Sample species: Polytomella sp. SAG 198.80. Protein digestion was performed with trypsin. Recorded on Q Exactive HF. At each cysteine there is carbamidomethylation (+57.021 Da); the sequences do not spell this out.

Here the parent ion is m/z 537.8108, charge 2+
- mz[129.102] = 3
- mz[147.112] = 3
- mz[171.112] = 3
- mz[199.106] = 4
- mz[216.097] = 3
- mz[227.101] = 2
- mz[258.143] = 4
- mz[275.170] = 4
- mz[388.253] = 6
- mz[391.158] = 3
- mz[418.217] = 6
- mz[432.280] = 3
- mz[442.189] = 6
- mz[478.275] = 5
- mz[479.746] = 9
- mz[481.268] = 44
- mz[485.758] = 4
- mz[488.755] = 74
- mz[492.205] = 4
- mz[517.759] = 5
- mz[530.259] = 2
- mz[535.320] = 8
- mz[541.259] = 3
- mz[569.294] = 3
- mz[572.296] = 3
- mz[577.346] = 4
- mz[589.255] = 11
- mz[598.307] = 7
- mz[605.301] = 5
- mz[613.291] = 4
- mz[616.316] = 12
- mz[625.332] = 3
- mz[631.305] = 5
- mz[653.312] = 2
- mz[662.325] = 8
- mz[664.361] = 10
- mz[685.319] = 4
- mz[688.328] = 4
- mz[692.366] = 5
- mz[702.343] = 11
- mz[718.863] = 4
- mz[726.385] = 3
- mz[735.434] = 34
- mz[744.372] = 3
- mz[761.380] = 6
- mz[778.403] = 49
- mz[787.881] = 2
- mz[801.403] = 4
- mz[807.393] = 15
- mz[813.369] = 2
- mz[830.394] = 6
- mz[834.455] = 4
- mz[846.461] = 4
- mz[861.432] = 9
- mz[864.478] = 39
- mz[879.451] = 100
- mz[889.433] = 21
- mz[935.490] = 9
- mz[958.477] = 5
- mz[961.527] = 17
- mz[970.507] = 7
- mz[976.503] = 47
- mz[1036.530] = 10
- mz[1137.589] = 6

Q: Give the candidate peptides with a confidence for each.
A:
1. LPEGFVTIAK (confidence 99%)

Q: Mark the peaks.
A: 481.268: y9++, 864.478: y8, 735.434: y7, 961.527: y9, 631.305: internal-PEGFVT, 846.461: y8-H2O, 625.332: b6-H2O, 147.112: y1, 129.102: y1-H2O, 432.280: y4, 530.259: internal-PEGFV

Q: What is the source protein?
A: GMP synthase [glutamine-hydrolyzing] (PPAR00522_LOCUS17703, A0A7S0YS74, Polytomella parva), residues 147 to 156.

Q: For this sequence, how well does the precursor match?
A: The m/z should be 537.8133 in theory, so the error is -4.7 ppm.